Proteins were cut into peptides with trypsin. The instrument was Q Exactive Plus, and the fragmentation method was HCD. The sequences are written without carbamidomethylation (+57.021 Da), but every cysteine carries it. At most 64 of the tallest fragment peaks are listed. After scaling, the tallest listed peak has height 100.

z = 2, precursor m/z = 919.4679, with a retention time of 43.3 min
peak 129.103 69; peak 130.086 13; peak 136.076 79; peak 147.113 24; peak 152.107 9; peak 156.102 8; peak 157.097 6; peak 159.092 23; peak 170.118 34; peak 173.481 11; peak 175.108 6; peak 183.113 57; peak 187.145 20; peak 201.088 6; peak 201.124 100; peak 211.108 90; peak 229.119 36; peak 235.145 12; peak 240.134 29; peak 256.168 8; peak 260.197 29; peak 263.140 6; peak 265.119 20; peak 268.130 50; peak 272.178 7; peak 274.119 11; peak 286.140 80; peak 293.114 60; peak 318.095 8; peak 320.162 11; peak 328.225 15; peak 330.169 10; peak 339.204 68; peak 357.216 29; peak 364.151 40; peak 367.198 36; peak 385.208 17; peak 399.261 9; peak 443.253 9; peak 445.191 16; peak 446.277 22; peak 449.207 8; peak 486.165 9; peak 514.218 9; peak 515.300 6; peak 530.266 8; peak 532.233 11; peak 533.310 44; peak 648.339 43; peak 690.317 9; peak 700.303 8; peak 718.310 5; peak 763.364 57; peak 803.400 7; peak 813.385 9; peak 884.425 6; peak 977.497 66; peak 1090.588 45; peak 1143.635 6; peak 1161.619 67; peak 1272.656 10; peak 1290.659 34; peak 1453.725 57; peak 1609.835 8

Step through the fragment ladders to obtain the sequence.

A neutral mass of 1836.921 Da follows from the precursor at m/z 919.4679 with charge 2+.

Reading from the C-terminal end, the y series starts at water plus a proton (19.018):
y1 147.113: +128.095 = K
y2 260.197: +113.084 = L/I
y3 446.277: +186.080 = W
y4 533.310: +87.033 = S
y5 648.339: +115.029 = D
y6 763.364: +115.025 = D
y? 977.497: +214.133 = a gap, perhaps L/I + T
y? 1090.588: +113.091 = L/I
y? 1161.619: +71.031 = A
y? 1290.659: +129.040 = E
y? 1453.725: +163.066 = Y
From the end of the y ladder to the whole peptide (MH+): 384.20 = a gap (residues unknown)

b ladder, starting at 1.007 for a proton, read from the N-terminus:
b2 229.119: +228.112 = a gap, perhaps D + L/I, or E + V, or M + P
b3 286.140: +57.021 = G
b4 385.208: +99.068 = V

So far the sequence reads [228.112 Da]GVYEAL[214.133 Da]DDSWLK, with masses in place of the unread parts. Each L may be isoleucine.

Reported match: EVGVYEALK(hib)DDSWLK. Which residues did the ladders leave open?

EV weighs 228.111, for the gap of 228.112.
K(hib) weighs 214.132, for the gap of 214.133.
The whole peptide comes to 1836.915 Da, against 1836.921 measured.

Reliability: 90%
Marked peaks:
129.10  y1-H2O
130.09  y1-NH3
136.08  imm Y
147.11  y1
157.10  int VG
159.09  imm W
201.09  int EA
201.12  a2
211.11  b2-H2O
229.12  b2
235.15  int VY-CO
256.17  int VGV
260.20  y2
263.14  int VY
265.12  int YE-CO
268.13  b3-H2O
274.12  int SW
286.14  b3
293.11  int YE
318.10  int DDS
320.16  int GVY
328.23  int LK(hib)
330.17  int K(hib)D
357.22  a4
364.15  int YEA
367.20  b4-H2O
385.21  b4
399.26  int ALK(hib)
443.25  int LK(hib)D
445.19  int K(hib)DD
446.28  y3
449.21  int GVYE
515.30  y4-H2O
530.27  b5-H2O
533.31  y4
648.34  y5
763.36  y6
977.50  y7
1090.59  y8
1161.62  y9
1272.66  y10-H2O
1290.66  y10
1453.73  y11